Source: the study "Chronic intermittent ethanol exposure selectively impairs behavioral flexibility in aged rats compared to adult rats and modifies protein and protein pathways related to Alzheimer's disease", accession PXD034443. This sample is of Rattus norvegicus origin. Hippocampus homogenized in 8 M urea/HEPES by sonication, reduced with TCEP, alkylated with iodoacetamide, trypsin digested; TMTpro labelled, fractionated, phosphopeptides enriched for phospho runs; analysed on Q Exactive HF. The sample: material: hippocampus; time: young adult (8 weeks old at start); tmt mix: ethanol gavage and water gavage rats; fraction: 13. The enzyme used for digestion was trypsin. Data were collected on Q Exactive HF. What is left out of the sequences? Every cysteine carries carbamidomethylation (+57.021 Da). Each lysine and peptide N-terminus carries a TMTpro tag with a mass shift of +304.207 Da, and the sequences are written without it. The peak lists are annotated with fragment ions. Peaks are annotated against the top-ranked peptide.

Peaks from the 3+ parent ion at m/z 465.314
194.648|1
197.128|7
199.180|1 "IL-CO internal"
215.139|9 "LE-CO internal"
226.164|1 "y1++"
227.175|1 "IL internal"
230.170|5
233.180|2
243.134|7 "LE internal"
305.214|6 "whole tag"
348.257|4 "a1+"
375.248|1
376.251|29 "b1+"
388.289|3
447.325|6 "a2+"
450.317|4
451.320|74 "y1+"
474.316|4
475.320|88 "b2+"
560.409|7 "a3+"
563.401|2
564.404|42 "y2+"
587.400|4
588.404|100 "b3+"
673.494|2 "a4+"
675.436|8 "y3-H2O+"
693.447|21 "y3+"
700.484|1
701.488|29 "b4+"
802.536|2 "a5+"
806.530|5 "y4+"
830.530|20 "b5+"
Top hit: AVILELK, probability 0.99
Modified residues: only the fixed ones
Chemical formula: C53[13C]14H118N10[15N]4O16
Explained intensity: 93%
Cleavages seen: 6 of 6
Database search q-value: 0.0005
Residues whose order the peaks leave open: none